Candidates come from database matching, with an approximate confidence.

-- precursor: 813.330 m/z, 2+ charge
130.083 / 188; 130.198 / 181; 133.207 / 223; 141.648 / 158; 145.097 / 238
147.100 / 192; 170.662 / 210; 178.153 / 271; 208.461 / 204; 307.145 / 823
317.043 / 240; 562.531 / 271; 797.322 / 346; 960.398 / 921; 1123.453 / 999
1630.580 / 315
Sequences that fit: {"ATSDQYYNNFDC[+57.0215]K": "very likely"}
Modifications: carbamidomethylation on C12
Elemental formula: C69H96N18O26S
Matched intensity: 58%
Backbone bonds with an ion: 4 of 12
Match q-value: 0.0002
Measured neutral mass: 1624.645 Da
Order not shown by the fragments: A1-Q5, N8-D11, C12-K13
Fragment assignments:
* 307.145 = y2
* 797.322 = y6
* 960.398 = y7
* 1123.453 = y8
* 145.097 = a2

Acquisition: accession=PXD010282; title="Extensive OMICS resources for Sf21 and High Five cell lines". The study covers Spodoptera frugiperda and Trichoplusia ni. Sample details: strain: High Five; material: cells; extract: tryptic peptides, high pH reversed-phase prefractionated; method: MaxQuant Andromeda peak list, HCD FTMS. Peptides were generated by digestion with trypsin. Fragment peaks have been charge-reduced to 1+ wherever their charge could be determined.